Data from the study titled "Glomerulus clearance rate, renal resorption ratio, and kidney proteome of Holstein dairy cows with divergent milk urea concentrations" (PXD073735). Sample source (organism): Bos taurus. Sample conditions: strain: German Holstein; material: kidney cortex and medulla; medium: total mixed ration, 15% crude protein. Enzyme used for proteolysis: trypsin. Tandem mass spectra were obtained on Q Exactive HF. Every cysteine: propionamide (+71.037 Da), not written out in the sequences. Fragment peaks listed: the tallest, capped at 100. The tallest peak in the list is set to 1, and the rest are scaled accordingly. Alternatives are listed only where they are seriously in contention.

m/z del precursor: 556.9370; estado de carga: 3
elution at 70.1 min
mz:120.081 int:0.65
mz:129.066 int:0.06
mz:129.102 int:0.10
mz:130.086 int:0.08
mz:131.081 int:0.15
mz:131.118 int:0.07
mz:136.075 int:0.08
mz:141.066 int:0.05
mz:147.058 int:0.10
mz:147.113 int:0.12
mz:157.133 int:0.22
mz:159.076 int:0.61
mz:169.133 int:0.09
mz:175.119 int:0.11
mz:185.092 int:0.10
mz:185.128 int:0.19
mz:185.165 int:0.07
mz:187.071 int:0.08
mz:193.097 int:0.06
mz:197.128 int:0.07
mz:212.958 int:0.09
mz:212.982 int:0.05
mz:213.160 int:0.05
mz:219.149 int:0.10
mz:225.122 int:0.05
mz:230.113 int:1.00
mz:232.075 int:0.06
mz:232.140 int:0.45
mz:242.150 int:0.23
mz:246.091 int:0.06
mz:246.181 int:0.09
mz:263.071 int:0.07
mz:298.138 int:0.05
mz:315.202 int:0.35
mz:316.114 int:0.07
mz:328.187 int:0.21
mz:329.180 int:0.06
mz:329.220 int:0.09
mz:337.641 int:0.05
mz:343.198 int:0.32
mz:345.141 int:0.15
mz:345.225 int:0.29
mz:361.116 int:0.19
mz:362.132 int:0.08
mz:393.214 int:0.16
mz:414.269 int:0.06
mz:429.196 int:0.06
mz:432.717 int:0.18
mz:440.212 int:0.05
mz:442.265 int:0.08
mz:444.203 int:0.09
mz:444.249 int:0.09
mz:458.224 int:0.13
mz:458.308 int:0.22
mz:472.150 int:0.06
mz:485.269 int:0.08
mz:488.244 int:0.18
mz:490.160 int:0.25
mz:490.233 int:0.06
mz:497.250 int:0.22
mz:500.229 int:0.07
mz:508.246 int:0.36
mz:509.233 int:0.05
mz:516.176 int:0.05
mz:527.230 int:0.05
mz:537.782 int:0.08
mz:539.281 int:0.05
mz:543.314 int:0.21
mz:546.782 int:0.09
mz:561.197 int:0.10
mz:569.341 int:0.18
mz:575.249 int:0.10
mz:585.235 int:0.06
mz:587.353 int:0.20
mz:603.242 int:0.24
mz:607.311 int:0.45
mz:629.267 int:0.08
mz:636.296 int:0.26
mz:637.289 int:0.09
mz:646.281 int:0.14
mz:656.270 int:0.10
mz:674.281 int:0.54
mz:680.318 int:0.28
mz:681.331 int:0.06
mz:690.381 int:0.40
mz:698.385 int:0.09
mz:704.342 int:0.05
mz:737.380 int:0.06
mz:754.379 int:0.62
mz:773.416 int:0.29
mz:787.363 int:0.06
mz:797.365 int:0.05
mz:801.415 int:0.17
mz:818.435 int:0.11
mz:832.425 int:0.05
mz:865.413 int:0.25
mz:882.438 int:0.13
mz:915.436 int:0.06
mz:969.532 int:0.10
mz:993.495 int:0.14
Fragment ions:
y_1 147.113
y_2 246.181
y_3 393.214
y_4 508.246
y_5 607.311
y_6 754.379
y_7 882.438
b_2 232.075
b_3 361.116
b_4 490.160
b_5 603.242
b_6 674.281
b_7 787.363
y_1-H2O 129.102
y_1-NH3 130.086
y_3-CH4SO 329.220
y_4-H2O 490.233
y_5-CH4SO 543.314
y_6-CH4SO 690.381
y_7-CH4SO 818.435
y_7-NH3 865.413
y_7-H2O++ 432.717
b_4-H2O 472.150
b_5-H2O 585.235
b_6-H2O 656.270
a_1 147.058
a_5 575.249
internal GEE 316.114
internal GEEI 429.196
immonium F 120.081
Match: CGEEIALQFVDM(+15.99)VK (prob. 99%)
Mods: oxidation on M12
Molecular formula: C72H117N17O24S2
Explained intensity: 38%
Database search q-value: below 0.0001
Observed mass: 1667.789 Da